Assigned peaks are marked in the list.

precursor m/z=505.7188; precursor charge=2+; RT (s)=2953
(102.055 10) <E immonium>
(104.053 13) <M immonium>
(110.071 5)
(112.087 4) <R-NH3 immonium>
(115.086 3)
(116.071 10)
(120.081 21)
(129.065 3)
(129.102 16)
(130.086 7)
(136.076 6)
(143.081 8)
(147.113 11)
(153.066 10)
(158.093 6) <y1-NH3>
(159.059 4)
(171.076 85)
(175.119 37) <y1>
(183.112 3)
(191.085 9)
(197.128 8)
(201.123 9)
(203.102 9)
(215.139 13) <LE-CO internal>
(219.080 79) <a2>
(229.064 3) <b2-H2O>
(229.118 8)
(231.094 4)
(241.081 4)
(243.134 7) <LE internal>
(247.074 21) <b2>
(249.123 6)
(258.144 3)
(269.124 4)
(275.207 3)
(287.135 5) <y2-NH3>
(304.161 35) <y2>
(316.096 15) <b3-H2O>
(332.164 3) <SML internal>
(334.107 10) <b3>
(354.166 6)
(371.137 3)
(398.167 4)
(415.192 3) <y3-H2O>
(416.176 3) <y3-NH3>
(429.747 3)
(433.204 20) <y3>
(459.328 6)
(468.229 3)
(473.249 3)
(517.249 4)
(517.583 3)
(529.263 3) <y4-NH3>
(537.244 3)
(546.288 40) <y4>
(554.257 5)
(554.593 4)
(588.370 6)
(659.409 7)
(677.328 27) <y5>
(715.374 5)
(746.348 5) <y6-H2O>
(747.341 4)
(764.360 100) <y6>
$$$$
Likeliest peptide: DMSMLEER
Confidence: confident, 99%
Calculated monoisotopic mass: 1009.4209 Da | Bond coverage: 6 of 7 | Protein: Cytoskeleton-associated protein 5 (CKAP5, Q14008) | Species: Homo sapiens | Residues whose order the peaks leave open: D1-M2

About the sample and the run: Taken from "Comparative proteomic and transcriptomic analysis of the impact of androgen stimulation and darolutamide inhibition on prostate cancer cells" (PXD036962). The biological source of the sample is Homo sapiens. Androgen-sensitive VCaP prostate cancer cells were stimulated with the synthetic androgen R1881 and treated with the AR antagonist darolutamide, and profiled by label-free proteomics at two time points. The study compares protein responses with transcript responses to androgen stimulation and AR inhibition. Conditions of this sample: strain: VCaP; material: prostate cancer cell line. The digest was prepared with trypsin. Spectra from Q Exactive Plus, fragmentation method HCD.